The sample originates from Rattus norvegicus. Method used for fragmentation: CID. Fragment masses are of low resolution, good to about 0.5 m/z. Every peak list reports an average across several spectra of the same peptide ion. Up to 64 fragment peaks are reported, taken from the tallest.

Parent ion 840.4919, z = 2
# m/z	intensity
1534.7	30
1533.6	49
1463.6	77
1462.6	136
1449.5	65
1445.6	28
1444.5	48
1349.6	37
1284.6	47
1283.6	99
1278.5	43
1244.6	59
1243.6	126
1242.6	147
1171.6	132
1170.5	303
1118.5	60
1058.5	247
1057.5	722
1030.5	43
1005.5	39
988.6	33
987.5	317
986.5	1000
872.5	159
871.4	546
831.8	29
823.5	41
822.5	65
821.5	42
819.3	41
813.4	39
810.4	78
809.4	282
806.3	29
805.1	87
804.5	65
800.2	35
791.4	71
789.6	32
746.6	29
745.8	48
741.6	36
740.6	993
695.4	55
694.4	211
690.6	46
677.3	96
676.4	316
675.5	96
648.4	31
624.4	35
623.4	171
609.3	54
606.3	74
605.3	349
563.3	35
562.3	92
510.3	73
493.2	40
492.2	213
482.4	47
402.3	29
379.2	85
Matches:
1. SLPVLLADPVLC(cam)AIAK (99%)
Modified residues: carbamidomethylation on C12
Chemical formula: C77H134N18O21S
Matched intensity: 84%
Bond coverage: 11 of 15
Residues whose order the peaks leave open: S1-L2, P3-V4, P9-V10, A15-K16
Ion assignments: 986.5 [y9], 740.6 [y14(2+)], 1057.5 [y10], 871.4 [y8], 605.3 [b6-H2O], 987.5 [y9 isotope], 676.4 [b7-H2O], 1170.5 [y11], 809.4 [b8], 1058.5 [y10 isotope], 492.2 [b5-H2O], 694.4 [b7], 623.4 [b6], 872.5 [y8 isotope], 1462.6 [b14], 1171.6 [y11 isotope], 1283.6 [y12], 675.5 [y6], 677.3 [b7-H2O isotope], 562.3 [y5], 379.2 [b4-H2O], 810.4 [b8 isotope], 1463.6 [b14 isotope], 606.3 [b6-H2O isotope], 510.3 [b5], 791.4 [b8-H2O], 1118.5 [b11], 695.4 [b7 isotope], 482.4 [a5], 1284.6 [y12 isotope], 1278.5 [b12], 493.2 [b5-H2O isotope], 1005.5 [b10], 1349.6 [b13], 563.3 [y5 isotope], 624.4 [b6 isotope], 402.3 [y4]